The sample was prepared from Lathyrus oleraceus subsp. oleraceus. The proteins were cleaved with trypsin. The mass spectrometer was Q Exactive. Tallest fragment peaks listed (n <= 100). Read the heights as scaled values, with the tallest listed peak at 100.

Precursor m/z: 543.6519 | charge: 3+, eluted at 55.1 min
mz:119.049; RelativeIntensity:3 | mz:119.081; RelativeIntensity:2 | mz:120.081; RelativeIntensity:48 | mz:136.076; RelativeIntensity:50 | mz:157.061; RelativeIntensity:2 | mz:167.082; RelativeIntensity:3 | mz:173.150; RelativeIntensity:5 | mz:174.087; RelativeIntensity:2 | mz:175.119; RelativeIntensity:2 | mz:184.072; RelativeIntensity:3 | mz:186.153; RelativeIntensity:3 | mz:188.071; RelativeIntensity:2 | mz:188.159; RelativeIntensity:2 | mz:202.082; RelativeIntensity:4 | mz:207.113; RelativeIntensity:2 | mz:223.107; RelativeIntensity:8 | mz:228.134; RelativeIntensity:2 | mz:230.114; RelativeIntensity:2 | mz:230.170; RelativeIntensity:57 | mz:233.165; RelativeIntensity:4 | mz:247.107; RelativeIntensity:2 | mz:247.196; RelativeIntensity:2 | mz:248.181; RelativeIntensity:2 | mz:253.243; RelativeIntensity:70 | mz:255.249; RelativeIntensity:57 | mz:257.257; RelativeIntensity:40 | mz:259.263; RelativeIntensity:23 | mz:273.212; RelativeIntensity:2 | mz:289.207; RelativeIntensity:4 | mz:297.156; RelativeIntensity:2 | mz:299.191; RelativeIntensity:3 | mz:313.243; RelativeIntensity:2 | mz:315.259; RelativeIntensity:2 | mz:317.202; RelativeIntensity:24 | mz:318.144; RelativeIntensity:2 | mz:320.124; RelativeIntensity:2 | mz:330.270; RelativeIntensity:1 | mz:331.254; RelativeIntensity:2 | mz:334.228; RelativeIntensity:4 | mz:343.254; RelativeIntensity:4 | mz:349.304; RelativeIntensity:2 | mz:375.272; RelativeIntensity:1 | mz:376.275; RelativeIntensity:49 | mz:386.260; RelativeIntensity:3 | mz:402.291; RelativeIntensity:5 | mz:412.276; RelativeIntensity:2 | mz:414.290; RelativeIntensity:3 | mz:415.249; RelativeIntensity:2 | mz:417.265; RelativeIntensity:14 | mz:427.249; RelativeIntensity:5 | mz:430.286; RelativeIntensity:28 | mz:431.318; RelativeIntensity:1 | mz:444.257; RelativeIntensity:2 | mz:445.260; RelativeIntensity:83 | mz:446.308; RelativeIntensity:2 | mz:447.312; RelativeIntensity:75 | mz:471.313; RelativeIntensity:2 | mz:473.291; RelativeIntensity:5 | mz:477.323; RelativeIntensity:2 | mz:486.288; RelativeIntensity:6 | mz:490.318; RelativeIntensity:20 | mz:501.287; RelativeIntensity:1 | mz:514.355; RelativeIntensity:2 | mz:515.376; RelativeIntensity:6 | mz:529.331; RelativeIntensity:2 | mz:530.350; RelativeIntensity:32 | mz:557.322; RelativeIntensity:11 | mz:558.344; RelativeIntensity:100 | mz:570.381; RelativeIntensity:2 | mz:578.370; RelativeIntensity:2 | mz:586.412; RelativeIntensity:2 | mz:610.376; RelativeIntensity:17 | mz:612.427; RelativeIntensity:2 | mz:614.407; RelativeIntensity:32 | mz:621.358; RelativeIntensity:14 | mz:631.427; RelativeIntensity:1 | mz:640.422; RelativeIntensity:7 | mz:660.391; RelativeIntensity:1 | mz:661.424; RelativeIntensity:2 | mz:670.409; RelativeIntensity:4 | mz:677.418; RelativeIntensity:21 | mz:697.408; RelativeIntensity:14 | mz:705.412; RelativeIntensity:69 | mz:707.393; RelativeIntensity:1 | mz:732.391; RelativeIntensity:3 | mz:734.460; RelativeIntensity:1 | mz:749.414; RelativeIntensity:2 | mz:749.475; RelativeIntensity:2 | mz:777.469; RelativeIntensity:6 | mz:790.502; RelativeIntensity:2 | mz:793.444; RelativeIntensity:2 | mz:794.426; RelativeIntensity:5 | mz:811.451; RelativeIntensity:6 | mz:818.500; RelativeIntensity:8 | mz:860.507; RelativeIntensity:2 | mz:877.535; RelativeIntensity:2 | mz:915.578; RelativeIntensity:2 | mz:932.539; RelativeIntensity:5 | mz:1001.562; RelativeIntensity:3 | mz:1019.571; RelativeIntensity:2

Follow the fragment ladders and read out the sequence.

The precursor appears at m/z 543.6519 with charge 3+; its neutral mass is 1627.934 Da.

y ladder, read from the C-terminal end, beginning with water plus a proton (19.018):
y1 376.275: +357.257 = K(+229.16)
y2 447.312: +71.037 = A
y3 610.376: +163.064 = Y
y4 697.408: +87.032 = S
y5 811.451: +114.043 = N
Remainder from the last y ion to MH+: 817.49 = a stretch that the mass alone does not identify

From the N-terminus, the b series, with one proton (1.007) as its origin:
b1 317.202: +316.195 = S with the terminal +229.16
b2 445.260: +128.058 = Q
b3 558.344: +113.084 = L/I
b4 705.412: +147.068 = F
b5 818.500: +113.088 = L/I
b6 932.539: +114.039 = N
b7 1019.571: +87.032 = S
Delta (MH+ - H2O - last b): 591.36 = a stretch that the mass alone does not identify

The peptide matched here is [+229.1629]-SQLFINSYAK[+229.1629]; its mass is calculated as 1627.934 Da. Telling L from I takes more than these masses.

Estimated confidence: 0.99
Peak assignments: 120.081 -> Imm-F, 136.076 -> Imm-Y, 174.087 -> int NS-28, 184.072 -> int NS-18, 202.082 -> int NS, 228.134 -> int IN, 230.170 -> intact tag, 289.207 -> a1, 317.202 -> b1, 376.275 -> y1, 417.265 -> a2, 427.249 -> b2-18, 430.286 -> y2-17, 445.260 -> b2, 447.312 -> y2, 530.350 -> a3, 558.344 -> b3, 610.376 -> y3, 677.418 -> a4, 697.408 -> y4, 705.412 -> b4, 790.502 -> a5, 793.444 -> y5-18, 794.426 -> y5-17, 811.451 -> y5, 818.500 -> b5, 932.539 -> b6, 1001.562 -> b7-18, 1019.571 -> b7